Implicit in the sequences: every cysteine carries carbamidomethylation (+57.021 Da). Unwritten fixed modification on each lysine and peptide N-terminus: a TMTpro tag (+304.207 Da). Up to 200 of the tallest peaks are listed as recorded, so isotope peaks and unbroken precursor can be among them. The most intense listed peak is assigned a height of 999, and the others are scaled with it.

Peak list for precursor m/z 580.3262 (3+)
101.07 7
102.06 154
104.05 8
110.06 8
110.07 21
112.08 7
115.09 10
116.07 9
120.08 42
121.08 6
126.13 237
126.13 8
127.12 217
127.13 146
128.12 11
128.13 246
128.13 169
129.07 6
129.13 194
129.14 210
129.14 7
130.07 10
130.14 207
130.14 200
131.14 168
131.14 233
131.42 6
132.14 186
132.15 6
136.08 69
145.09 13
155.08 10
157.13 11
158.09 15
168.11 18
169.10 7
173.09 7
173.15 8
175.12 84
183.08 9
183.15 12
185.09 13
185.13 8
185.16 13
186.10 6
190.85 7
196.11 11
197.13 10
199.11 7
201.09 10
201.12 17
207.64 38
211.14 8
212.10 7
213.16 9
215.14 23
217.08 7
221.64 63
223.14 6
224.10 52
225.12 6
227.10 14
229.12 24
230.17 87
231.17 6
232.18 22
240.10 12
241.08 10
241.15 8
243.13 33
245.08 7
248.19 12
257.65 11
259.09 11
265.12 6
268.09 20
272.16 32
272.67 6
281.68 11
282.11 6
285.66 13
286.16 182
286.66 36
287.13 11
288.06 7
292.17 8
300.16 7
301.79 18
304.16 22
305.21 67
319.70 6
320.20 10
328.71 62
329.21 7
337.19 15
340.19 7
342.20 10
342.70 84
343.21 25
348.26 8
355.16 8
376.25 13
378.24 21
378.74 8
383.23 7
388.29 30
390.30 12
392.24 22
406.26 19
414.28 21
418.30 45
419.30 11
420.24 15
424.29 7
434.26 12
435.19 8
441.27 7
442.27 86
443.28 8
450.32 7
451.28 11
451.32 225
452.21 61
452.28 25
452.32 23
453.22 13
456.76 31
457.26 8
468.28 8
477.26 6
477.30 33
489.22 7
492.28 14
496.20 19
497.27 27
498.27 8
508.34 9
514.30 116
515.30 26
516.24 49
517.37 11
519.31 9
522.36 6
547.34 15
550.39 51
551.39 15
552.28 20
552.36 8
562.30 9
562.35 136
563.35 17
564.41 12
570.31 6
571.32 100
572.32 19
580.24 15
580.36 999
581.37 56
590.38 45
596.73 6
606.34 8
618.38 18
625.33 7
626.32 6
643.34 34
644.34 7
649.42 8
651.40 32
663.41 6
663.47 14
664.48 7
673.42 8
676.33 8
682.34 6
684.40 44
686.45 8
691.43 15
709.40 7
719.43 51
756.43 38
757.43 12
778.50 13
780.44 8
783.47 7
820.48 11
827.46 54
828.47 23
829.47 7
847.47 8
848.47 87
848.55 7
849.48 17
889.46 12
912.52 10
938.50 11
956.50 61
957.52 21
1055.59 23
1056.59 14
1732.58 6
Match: HELVEAIEPLER
Conf.: 99%
Modifications: only the fixed ones | Chemical formula: C71[13C]7H128N18[15N]2O24 | Calculated monoisotopic mass: 1737.9586 Da | Explained intensity: 52% | Neutral mass: 1737.957 Da
Marked peaks: tag reporter (128.13); tag reporter (126.13); tag reporter (131.14); tag reporter (127.12); tag reporter (129.14); tag reporter (130.14); tag reporter (130.14); tag reporter (129.13); tag reporter (132.14); b2++ (286.16); tag reporter (128.13); tag reporter (131.14); immonium E (102.06); tag reporter (127.13); y4 (514.30); b2 (571.32); b1 (442.27); b3++ (342.70); y1 (175.12); tag ion (305.21); b1++ (221.64); y8 (956.50); y7 (827.46); b3 (684.40); y6 (756.43); b2++ isotope (286.66); y5 (643.34); b5++ (456.76); y4-NH3 (497.27); y4 isotope (515.30); b3++ isotope (343.21); y2 (304.16); b4++ (392.24); immonium H (110.07); a1 (414.28); b2 isotope (572.32); y1-NH3 (158.09); b6++ (492.28); y6 isotope (757.43); tag reporter (128.12); y4++ (257.65); y2-NH3 (287.13); ELV internal (342.20); y4-NH3 isotope (498.27); tag reporter (126.13); b1 isotope (443.28); b5++ isotope (457.26); VEA internal (300.16); b10-H2O++ (709.40); y5-H2O (625.33); b4 (783.47); tag reporter (129.14); IEP internal (340.19); y5 isotope (644.34); b4-H2O++ (383.23); tag reporter (132.15)

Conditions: Derived from Arabidopsis thaliana. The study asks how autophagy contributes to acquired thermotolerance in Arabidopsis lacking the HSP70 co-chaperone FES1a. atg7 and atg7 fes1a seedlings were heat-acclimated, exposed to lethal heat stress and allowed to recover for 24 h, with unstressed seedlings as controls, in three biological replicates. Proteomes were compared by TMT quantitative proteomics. Experimental condition: material: seedlings; medium: MS solid medium. Proteins were subjected to digestion with trypsin. Mass spectrometer: Q Exactive HF. Fragmentation method: HCD.